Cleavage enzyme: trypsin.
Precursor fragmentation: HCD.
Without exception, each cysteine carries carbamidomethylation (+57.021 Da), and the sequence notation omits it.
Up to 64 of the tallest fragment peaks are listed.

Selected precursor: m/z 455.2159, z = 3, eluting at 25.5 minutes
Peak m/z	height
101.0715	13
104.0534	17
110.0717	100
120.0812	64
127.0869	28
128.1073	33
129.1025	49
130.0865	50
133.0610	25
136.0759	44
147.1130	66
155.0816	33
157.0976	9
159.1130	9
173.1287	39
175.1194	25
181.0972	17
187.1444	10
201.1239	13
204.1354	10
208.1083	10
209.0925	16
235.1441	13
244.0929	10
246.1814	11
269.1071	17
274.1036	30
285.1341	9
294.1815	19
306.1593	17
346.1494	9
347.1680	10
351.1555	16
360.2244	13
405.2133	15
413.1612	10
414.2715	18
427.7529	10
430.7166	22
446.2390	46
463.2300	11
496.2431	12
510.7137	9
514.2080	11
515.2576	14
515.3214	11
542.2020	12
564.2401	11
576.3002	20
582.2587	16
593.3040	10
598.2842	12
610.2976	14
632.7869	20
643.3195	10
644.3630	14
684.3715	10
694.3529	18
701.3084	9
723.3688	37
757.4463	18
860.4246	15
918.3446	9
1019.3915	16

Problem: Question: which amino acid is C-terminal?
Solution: K, that is, lysine.

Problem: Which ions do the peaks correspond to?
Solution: Imm-M (104.0534) | Imm-H (110.0717) | Imm-F (120.0812) | y1-H2O (129.1025) | y1-NH3 (130.0865) | y1 (147.1130) | a2 (173.1287) | b2 (201.1239) | y2 (246.1814) | int(TGD) (274.1036) | y3 (360.2244) | y7(2+) (430.7166) | y8(2+) (496.2431) | y5 (576.3002) | y10(2+) (582.2587) | y11(2+) (632.7869) | y6 (723.3688) | y7 (860.4246)

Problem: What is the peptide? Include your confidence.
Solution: VTGDMHFTDNVK
Probability: 99%
Apparently also in the isolation window: HPEVFLQENPR [z=3] - y1 (175.1194) | b4 (463.2300) | y4 (515.2576) | b5 (610.2976) | y5 (643.3195)